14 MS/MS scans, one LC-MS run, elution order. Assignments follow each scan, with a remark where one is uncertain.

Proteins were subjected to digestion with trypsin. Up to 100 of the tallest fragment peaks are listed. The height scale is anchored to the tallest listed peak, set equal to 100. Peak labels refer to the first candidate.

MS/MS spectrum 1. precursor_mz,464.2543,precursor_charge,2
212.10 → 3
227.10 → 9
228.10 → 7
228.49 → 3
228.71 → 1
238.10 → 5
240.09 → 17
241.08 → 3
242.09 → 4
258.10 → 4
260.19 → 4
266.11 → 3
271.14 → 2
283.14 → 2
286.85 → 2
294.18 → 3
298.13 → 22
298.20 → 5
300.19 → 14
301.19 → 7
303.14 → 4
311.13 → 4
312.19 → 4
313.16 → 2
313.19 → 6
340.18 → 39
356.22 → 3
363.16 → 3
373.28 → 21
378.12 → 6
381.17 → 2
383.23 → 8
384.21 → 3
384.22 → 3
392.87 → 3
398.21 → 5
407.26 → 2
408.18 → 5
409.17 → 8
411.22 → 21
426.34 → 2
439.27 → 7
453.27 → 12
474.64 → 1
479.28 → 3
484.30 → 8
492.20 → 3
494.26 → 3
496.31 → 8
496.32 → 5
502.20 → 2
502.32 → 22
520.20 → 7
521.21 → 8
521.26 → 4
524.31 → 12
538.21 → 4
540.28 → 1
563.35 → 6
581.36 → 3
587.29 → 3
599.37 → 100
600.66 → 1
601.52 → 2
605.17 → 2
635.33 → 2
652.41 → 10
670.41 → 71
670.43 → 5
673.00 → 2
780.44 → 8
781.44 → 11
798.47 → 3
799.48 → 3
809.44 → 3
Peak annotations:
y2 +IK: 260.19
y3 +I: 373.28
y4 +E: 502.32
y5 +P: 599.37
y5(2+): 300.19
y6 +A: 670.41
y7 +Q: 798.47
b2 +EQ: 258.10
y4-18: 484.30
y5-18: 581.36
y6-18: 652.41
y7-18: 780.44
y7-17: 781.44
b2-18: 240.09
b2-17: 241.08
b3-18: 311.13
b4-18: 408.18
b4-17: 409.17
b5-17: 538.21
internal-PEI: 340.18
internal-APEI: 411.22
internal-PEII: 453.27
Top candidate: EQAPEIIK 95%
Molecular formula: C41H70N10O14; Calculated mass: 926.5073 Da; Precursor mass error: -14.3 ppm; Precursor neutral mass: 926.494 Da

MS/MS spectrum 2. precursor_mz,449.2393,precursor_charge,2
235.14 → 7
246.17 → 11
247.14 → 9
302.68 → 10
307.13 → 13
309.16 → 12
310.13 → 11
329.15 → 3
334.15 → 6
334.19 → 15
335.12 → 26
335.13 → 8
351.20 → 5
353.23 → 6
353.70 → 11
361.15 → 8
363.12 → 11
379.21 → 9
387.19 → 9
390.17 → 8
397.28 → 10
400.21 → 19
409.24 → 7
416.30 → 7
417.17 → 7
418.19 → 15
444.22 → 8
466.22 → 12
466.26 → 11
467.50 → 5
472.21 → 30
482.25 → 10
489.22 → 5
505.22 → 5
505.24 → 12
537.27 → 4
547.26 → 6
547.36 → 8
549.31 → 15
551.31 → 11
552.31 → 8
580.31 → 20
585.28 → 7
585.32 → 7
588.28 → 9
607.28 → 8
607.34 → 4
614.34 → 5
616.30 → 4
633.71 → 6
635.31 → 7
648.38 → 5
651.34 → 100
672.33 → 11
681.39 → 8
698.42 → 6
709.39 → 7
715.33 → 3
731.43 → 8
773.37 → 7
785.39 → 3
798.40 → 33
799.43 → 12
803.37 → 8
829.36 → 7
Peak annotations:
y3 +YVK: 409.24
y4 +G: 466.26
y5 +N: 580.31
y6 +A: 651.34
y7 +F: 798.40
b2 +VF: 247.14
b5-17: 472.21
Top candidate: VFANGYVK 90%
Molecular formula: C43H64N10O11; Calculated mass: 896.4756 Da; Precursor mass error: -12.9 ppm; Precursor neutral mass: 896.464 Da

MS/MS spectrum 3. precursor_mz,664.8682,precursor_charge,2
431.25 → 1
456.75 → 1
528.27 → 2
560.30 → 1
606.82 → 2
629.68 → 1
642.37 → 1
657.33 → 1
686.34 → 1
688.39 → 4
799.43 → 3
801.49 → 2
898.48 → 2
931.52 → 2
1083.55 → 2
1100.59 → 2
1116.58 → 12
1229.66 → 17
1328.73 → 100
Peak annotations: nothing assigned
Top candidate: unknown
Precursor neutral mass: 1327.722 Da

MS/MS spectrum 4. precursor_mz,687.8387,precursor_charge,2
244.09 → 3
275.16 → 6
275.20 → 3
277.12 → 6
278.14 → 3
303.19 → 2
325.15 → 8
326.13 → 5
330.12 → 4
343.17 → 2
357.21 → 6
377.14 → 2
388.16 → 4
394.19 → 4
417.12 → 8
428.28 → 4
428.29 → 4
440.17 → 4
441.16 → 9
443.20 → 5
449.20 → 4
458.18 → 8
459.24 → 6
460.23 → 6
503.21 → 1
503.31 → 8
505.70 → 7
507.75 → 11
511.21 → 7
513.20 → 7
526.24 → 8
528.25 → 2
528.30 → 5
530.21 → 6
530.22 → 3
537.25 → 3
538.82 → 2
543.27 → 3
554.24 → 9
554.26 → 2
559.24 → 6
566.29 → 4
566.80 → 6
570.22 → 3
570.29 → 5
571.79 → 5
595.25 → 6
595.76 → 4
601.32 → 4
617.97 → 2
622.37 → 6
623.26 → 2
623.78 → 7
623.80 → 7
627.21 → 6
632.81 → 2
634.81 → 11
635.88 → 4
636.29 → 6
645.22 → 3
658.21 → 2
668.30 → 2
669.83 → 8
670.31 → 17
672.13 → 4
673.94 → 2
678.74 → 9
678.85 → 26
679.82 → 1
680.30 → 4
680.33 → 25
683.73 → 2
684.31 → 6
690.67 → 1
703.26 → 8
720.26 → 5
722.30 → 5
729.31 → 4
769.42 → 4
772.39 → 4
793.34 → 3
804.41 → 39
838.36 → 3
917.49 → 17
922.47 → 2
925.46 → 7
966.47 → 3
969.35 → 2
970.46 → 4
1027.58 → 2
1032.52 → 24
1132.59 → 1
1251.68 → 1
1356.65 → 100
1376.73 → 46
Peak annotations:
y6: 804.41
y7 +L: 917.49
y8 +D: 1032.52
b2 +NE: 244.09
b4 +VD: 458.18
y6-17(2+): 394.19
y8-18(2+): 507.75
b3-18: 325.15
b3-17: 326.13
b4-18: 440.17
b4-17: 441.16
b5-17: 554.24
Top candidate: NEVDLDEKREK 75%
Precursor neutral mass: 1373.663 Da

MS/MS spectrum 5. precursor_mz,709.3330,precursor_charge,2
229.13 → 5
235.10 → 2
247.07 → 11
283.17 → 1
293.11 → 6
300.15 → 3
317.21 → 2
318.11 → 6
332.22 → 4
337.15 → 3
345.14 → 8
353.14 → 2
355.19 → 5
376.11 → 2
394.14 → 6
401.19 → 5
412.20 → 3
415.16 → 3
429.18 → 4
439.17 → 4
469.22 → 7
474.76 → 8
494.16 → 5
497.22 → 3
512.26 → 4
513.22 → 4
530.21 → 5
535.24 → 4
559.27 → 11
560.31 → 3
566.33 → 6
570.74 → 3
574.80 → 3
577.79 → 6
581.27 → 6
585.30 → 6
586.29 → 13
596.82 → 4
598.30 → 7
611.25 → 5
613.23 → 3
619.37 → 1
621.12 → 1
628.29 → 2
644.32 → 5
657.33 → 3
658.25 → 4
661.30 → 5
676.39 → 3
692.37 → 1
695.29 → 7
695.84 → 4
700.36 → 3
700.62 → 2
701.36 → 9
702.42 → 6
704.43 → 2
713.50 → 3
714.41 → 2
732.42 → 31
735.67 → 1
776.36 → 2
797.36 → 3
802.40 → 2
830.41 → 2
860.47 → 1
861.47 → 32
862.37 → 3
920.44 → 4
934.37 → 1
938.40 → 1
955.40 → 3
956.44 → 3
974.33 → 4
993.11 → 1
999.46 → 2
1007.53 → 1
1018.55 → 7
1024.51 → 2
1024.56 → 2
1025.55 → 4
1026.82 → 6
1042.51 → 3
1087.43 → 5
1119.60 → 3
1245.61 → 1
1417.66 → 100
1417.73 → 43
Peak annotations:
y3 +GKK: 332.22
y7: 732.42
y8 +E: 861.47
y9 +Y: 1024.51
y10(2+) +F: 586.29
b2 +MD: 247.07
b3 +F: 394.14
y7-18: 714.41
y10-17(2+): 577.79
precursor: 1417.66
Top candidate: MDFYEGTLEGKK 65%
Precursor neutral mass: 1416.651 Da

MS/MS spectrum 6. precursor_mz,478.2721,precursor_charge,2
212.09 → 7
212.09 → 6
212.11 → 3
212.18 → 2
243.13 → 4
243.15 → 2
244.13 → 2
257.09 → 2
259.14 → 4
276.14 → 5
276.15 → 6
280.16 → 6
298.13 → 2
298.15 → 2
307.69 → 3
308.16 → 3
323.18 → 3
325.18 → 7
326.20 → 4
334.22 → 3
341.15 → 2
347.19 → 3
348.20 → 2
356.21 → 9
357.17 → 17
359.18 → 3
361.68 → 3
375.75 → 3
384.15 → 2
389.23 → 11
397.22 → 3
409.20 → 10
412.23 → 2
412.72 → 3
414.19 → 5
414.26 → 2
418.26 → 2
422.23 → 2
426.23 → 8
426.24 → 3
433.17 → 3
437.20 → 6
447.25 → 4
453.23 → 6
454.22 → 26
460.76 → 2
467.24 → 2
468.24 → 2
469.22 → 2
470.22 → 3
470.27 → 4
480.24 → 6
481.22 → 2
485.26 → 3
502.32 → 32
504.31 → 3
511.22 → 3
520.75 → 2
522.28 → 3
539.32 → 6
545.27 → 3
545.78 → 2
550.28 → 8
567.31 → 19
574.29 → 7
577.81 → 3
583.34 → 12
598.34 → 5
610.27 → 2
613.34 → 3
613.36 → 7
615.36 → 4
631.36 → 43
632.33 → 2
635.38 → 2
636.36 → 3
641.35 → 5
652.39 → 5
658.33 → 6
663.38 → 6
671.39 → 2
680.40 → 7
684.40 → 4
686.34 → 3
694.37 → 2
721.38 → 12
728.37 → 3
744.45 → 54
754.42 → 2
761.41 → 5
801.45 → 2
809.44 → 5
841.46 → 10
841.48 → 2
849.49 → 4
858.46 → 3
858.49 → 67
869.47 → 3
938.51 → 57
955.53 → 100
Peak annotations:
y2 +EK: 276.15
y3 +L: 389.23
y4 +L: 502.32
y5 +E: 631.36
y6 +I: 744.45
y7 +N: 858.49
b3 +PNI: 325.18
b4 +E: 454.22
b5 +L: 567.31
b6 +L: 680.40
b7 +E: 809.44
y4-17(2+): 243.15
y5-18: 613.36
y7-17: 841.46
b3-17: 308.16
b4-17: 437.20
b5-17: 550.28
b6-17: 663.38
a4: 426.23
a6: 652.39
precursor: 955.53
internal-NIE: 357.17
internal-ELLE: 485.26
Top candidate: PNIELLEK 99%
Molecular formula: C43H74N10O14; Calculated mass: 954.5386 Da; Precursor mass error: -9.4 ppm; Precursor neutral mass: 954.530 Da

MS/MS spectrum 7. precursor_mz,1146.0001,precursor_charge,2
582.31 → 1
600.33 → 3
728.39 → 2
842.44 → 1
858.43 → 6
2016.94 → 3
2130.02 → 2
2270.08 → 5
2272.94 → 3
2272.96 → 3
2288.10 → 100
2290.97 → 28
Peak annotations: nothing assigned
Top candidate: none found
Precursor neutral mass: 2289.986 Da

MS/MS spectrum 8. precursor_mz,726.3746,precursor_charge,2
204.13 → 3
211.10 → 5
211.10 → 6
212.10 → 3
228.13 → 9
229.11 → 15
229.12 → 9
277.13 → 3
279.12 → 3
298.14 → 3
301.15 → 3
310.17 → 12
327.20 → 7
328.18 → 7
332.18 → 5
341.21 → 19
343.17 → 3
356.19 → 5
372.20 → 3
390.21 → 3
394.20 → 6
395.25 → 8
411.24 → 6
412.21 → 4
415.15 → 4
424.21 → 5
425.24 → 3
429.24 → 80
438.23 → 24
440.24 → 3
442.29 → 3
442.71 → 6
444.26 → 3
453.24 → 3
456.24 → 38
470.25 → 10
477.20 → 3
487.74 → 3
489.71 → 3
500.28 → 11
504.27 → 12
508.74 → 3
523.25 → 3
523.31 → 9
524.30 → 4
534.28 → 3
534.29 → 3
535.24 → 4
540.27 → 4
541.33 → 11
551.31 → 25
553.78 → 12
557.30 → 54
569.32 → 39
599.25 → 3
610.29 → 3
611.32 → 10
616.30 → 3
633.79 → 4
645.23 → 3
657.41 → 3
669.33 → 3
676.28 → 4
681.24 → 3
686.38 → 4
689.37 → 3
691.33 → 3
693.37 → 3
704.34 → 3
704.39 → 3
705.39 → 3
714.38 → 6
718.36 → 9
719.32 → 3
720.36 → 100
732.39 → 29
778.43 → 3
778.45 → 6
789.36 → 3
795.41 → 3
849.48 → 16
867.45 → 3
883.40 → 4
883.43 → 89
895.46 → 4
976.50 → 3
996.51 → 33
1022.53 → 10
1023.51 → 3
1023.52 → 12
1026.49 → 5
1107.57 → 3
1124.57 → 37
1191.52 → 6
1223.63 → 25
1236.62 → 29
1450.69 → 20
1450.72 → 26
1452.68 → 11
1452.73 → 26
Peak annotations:
y3 +QGK: 332.18
y4 +P: 429.24
y5 +A: 500.28
y9: 996.51
y10 +Q: 1124.57
y11 +V: 1223.63
b2 +EV: 229.12
b3 +V: 328.18
b4 +Q: 456.24
b9: 1023.52
y4-17: 412.21
y10-18(2+): 553.78
b2-18: 211.10
b3-18: 310.17
b4-18: 438.23
internal-VVQ: 327.20
Top candidate: EVVQVYFSAPQGK 55%
Precursor neutral mass: 1450.735 Da

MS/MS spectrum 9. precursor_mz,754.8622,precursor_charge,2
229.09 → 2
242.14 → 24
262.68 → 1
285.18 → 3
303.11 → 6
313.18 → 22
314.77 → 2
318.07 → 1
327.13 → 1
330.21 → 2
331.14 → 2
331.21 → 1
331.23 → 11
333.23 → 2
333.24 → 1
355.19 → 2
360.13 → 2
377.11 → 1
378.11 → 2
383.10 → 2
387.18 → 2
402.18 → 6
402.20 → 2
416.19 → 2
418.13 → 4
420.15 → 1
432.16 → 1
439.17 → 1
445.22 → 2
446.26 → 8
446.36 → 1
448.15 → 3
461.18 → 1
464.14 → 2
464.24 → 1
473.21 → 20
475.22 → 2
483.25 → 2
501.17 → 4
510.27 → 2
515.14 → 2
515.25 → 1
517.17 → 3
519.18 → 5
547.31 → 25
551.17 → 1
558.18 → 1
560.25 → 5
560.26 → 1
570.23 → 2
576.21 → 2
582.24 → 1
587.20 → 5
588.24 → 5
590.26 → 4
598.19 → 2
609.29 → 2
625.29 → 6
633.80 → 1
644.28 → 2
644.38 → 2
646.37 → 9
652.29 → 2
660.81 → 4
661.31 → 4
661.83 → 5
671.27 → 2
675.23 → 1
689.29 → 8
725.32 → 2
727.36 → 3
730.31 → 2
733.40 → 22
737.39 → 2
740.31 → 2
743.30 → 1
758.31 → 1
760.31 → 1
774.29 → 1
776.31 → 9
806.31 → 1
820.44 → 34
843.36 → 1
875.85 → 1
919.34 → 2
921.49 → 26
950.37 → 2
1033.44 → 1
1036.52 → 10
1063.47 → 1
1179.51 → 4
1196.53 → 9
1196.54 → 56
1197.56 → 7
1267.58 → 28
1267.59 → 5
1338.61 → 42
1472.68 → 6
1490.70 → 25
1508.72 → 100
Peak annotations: nothing assigned
Top candidate: no reliable match
Precursor neutral mass: 1507.710 Da

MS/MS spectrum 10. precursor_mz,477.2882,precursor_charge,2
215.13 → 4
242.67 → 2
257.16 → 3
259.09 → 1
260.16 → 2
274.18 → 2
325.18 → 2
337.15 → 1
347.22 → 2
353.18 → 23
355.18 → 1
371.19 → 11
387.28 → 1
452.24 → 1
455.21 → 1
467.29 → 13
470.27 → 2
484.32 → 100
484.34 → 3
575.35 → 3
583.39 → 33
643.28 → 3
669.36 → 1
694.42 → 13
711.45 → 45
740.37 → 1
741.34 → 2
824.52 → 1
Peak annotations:
y2 +VR: 274.18
y3 +I: 387.28
y4 +P: 484.32
y4(2+): 242.67
y5 +V: 583.39
y6 +Q: 711.45
y7 +L: 824.52
b3 +ELQ: 371.19
b4 +V: 470.27
y2-17: 257.16
y4-17: 467.29
y6-17: 694.42
b3-18: 353.18
b4-18: 452.24
a2: 215.13
Top candidate: ELQVPIVR 95%
Molecular formula: C43H76N12O12; Calculated mass: 952.5706 Da; Precursor mass error: -9.1 ppm; Precursor neutral mass: 952.562 Da

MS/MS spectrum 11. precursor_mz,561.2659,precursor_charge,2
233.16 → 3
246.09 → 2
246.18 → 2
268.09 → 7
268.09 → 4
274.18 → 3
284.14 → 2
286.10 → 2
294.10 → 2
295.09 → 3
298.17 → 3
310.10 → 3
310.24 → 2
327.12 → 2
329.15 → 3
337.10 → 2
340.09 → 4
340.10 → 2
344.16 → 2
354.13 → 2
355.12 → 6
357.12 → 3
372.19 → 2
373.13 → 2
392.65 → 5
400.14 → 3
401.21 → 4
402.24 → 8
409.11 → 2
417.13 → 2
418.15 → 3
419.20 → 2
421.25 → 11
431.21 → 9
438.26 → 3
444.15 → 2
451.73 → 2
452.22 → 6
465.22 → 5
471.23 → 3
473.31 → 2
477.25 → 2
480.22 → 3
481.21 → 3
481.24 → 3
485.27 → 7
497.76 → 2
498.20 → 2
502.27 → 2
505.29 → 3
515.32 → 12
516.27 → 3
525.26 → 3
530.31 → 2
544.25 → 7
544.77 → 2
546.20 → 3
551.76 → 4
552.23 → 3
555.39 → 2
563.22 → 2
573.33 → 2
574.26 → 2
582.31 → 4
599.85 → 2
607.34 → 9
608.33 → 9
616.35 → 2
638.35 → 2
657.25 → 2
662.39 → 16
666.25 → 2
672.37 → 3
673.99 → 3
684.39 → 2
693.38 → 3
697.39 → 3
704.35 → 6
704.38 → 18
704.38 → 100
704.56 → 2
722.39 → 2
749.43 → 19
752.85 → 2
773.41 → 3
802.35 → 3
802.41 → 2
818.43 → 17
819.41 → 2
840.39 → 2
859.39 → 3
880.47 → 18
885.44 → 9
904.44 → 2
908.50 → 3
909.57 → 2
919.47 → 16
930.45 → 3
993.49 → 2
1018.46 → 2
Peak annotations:
y3 +FVR: 421.25
y4 +W: 607.34
y5 +P: 704.38
y6 +N: 818.43
y7 +T: 919.47
b4: 418.15
y6-17(2+): 401.21
y7-17(2+): 451.73
b3-18: 286.10
b4-18: 400.14
Top candidate: DSTNPWFVR 70%
Precursor neutral mass: 1120.517 Da

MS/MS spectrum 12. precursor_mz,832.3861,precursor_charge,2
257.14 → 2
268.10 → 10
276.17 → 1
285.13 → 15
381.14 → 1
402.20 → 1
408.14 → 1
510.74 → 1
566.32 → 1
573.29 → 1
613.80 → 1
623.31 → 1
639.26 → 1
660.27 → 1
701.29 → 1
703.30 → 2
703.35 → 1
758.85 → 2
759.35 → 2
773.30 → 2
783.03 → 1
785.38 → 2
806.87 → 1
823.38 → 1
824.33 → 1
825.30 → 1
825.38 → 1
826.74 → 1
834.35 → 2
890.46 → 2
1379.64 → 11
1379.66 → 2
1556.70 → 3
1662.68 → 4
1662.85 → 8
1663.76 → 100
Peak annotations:
y8: 890.46
y12: 1379.64
y13(2+) +H: 758.85
b2 +FH: 285.13
b5 +PDY: 660.27
a2: 257.14
precursor-18(2+): 823.38
precursor: 1663.76
y13(2+) M+1: 759.35
Top candidate: FHPDYNPDAFAEIK 80%
Precursor neutral mass: 1662.758 Da

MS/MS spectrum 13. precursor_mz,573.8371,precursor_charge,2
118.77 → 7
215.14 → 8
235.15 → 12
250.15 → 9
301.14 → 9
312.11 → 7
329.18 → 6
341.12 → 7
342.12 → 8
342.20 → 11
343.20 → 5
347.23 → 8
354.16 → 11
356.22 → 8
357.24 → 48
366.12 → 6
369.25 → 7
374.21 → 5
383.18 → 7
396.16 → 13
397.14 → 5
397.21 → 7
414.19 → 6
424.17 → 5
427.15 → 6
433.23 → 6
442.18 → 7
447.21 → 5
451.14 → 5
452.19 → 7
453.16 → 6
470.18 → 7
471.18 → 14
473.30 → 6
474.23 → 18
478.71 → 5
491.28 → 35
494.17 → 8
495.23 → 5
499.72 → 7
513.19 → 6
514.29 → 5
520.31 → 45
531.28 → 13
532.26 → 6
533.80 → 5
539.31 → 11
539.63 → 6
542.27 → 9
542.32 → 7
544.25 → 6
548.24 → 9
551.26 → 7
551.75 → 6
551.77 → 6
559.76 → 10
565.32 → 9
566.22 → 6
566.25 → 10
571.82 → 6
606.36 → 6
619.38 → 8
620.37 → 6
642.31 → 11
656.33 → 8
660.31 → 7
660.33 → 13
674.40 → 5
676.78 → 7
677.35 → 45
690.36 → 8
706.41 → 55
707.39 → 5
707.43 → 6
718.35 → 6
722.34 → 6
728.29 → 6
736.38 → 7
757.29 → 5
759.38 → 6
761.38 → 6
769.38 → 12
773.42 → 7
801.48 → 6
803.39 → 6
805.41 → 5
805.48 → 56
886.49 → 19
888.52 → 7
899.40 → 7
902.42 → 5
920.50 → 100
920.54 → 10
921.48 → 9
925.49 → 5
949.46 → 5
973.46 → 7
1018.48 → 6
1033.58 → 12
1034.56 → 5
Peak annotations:
y3 +PIK: 357.24
y4 +Y: 520.31
y5 +V: 619.38
y6 +S: 706.41
y7 +V: 805.48
y8 +D: 920.50
y9 +I: 1033.58
b3 +LID: 342.20
precursor-17(2+): 565.32
Top candidate: LIDVSVYPIK 98%
Molecular formula: C55H91N11O15; Calculated mass: 1145.6696 Da; Precursor mass error: -8.7 ppm; Precursor neutral mass: 1145.660 Da

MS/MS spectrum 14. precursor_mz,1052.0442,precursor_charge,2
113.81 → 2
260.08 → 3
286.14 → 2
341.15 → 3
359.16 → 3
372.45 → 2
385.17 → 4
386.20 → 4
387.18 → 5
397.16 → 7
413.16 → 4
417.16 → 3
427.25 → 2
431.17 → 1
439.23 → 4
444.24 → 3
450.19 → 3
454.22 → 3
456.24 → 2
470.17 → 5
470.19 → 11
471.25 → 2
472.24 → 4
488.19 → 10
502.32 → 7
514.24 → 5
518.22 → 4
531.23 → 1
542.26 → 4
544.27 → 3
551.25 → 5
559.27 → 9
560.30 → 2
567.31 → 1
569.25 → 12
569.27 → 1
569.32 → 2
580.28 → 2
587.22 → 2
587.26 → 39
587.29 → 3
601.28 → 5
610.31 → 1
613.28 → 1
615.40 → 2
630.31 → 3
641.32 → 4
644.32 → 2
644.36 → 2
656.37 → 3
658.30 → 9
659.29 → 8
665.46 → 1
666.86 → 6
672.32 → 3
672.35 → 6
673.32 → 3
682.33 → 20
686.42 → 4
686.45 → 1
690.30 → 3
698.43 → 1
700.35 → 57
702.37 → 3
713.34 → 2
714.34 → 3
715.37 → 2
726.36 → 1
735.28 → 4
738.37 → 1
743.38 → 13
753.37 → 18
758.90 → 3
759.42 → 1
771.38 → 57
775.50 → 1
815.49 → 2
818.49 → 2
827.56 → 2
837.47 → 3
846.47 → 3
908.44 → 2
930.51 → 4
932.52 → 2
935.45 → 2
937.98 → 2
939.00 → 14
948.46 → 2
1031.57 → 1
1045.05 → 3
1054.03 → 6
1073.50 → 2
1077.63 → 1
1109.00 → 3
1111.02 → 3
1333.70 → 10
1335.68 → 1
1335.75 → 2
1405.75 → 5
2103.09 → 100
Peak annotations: nothing assigned
Top candidate: no confident match
Precursor neutral mass: 2102.074 Da